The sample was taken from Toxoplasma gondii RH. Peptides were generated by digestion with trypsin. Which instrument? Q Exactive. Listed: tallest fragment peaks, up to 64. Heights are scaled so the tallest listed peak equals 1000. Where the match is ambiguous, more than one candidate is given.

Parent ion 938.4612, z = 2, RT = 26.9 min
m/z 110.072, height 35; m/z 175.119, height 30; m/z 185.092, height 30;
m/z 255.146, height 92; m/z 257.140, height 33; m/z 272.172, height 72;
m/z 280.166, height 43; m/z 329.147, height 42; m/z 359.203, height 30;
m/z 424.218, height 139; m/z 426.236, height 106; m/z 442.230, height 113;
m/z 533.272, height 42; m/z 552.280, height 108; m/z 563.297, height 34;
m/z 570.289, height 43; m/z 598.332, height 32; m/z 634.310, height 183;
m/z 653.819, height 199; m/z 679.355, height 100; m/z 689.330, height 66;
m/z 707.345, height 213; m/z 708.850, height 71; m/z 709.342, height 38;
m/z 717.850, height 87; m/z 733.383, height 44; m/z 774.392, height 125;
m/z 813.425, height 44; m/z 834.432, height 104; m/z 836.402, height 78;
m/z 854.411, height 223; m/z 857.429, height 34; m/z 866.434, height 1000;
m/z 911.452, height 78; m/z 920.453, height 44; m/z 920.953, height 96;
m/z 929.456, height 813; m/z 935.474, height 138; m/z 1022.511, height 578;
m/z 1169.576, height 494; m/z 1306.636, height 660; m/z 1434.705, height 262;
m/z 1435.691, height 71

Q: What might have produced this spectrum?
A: GSPSLQHFSTTVTSSSPR
Confidence in the match: 0.99
Runners-up: -

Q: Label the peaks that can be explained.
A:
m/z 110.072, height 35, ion imm(H); m/z 175.119, height 30, ion y1; m/z 185.092, height 30, ion internal-SP;
m/z 255.146, height 92, ion y2-NH3; m/z 257.140, height 33, ion ?; m/z 272.172, height 72, ion y2;
m/z 280.166, height 43, ion ?; m/z 329.147, height 42, ion b4; m/z 359.203, height 30, ion y3;
m/z 424.218, height 139, ion b5-H2O; m/z 426.236, height 106, ion internal-PSLQ; m/z 442.230, height 113, ion b5;
m/z 533.272, height 42, ion y5; m/z 552.280, height 108, ion b6-H2O; m/z 563.297, height 34, ion ?;
m/z 570.289, height 43, ion b6; m/z 598.332, height 32, ion ?; m/z 634.310, height 183, ion y6;
m/z 653.819, height 199, ion y12 2+; m/z 679.355, height 100, ion a7; m/z 689.330, height 66, ion b7-H2O;
m/z 707.345, height 213, ion b7; m/z 708.850, height 71, ion y13-H2O 2+; m/z 709.342, height 38, ion y13-NH3 2+;
m/z 717.850, height 87, ion y13 2+; m/z 733.383, height 44, ion y7; m/z 774.392, height 125, ion y14 2+;
m/z 813.425, height 44, ion ?; m/z 834.432, height 104, ion y8; m/z 836.402, height 78, ion b8-H2O;
m/z 854.411, height 223, ion b8; m/z 857.429, height 34, ion y16-H2O 2+; m/z 866.434, height 1000, ion y16 2+;
m/z 911.452, height 78, ion ?; m/z 920.453, height 44, ion ?; m/z 920.953, height 96, ion ?;
m/z 929.456, height 813, ion p-H2O 2+; m/z 935.474, height 138, ion y9; m/z 1022.511, height 578, ion y10;
m/z 1169.576, height 494, ion y11; m/z 1306.636, height 660, ion y12; m/z 1434.705, height 262, ion y13;
m/z 1435.691, height 71, ion ?

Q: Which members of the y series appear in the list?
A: y1, y2, y3, y5, y6, y7, y8, y9, y10, y11, y12, y13, y14 and y16.

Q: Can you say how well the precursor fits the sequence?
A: A theoretical m/z of 938.4634 puts the error at -2.3 ppm.